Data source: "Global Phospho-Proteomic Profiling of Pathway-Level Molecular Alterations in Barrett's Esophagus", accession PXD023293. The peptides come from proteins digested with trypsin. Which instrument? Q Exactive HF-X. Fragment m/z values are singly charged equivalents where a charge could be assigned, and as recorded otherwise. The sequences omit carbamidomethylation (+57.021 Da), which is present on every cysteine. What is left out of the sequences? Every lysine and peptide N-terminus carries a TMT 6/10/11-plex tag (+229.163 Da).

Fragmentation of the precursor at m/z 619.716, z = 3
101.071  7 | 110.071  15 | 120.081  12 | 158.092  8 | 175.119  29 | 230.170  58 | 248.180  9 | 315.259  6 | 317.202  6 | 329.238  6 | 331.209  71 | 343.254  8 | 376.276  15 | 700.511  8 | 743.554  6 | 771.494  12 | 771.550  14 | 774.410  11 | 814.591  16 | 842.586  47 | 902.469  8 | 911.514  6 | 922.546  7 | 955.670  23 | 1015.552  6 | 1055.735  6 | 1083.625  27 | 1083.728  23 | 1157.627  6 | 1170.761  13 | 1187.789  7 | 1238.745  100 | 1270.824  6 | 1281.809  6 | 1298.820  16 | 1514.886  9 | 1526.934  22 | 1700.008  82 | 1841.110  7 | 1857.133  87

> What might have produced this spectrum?
LKAAIQSQLDGVR 99%

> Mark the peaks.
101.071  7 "Q immonium" | 110.071  15 "?" | 120.081  12 "?" | 158.092  8 "y1-NH3" | 175.119  29 "y1" | 230.170  58 "intact tag" | 248.180  9 "?" | 315.259  6 "a1" | 317.202  6 "?" | 329.238  6 "?" | 331.209  71 "y3" | 343.254  8 "b1" | 376.276  15 "?" | 700.511  8 "b2" | 743.554  6 "a3" | 771.494  12 "?" | 771.550  14 "b3" | 774.410  11 "y7" | 814.591  16 "a4" | 842.586  47 "b4" | 902.469  8 "y8" | 911.514  6 "?" | 922.546  7 "?" | 955.670  23 "b5" | 1015.552  6 "y9" | 1055.735  6 "a6" | 1083.625  27 "?" | 1083.728  23 "b6" | 1157.627  6 "y11" | 1170.761  13 "b7" | 1187.789  7 "?" | 1238.745  100 "?" | 1270.824  6 "a8" | 1281.809  6 "?" | 1298.820  16 "b8" | 1514.886  9 "y12" | 1526.934  22 "b10" | 1700.008  82 "?" | 1841.110  7 "?" | 1857.133  87 "prec"

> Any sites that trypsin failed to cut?
Yes: after K2 (1 in all).

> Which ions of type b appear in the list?
b1, b2, b3, b4, b5, b6, b7, b8 and b10.

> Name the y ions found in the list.
y1, y3, y7, y8, y9, y11 and y12.